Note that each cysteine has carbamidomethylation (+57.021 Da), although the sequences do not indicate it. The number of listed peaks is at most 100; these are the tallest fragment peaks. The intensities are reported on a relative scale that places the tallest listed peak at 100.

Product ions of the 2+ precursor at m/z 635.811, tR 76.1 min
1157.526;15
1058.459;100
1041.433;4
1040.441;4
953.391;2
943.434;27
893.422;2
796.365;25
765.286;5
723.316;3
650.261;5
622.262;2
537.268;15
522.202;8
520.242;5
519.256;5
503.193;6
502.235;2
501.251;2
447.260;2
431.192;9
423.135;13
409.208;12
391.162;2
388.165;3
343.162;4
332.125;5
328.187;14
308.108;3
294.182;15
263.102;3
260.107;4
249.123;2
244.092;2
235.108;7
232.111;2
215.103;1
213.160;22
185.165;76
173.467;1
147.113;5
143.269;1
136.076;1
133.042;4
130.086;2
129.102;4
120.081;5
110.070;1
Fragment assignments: y1 +K = 147.113; y2 +F = 294.182; y3 +D = 409.208; y4 +Q = 537.268; y6 +CV = 796.365; y7 +F = 943.434; y8 +D = 1058.459; y9 +V = 1157.526; b2 +LV = 213.160; b3 +D = 328.187; y1-H2O = 129.102; y1-NH3 = 130.086; y4-H2O = 519.256; y4-NH3 = 520.242; y8-NH3 = 1041.433; a2 = 185.165; internal VD = 215.103; internal CV-CO = 232.111; internal DF-CO = 235.108; internal QD = 244.092; internal CV = 260.107; internal DF = 263.102; internal FC = 308.108; internal VQD = 343.162; internal CVQ = 388.165; internal QDF = 391.162; internal DFC = 423.135; internal CVQD = 503.193; internal VDFC = 522.202; imm F = 120.081; imm C(cam) = 133.042
Possible peptides:
  LVDFCVQDFK - confident, 99%
Mods: only the fixed ones
Formula: C58H87N13O17S
Monoisotopic mass: 1269.6064 Da
Bond coverage: 8 of 9
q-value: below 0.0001

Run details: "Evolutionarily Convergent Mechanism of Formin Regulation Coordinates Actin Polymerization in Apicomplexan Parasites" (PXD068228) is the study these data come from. Sample from Toxoplasma gondii ME49. Sample conditions: strain: ME49; extract: in-gel tryptic digest. Digestion protease: trypsin. MS/MS acquired on Orbitrap Eclipse.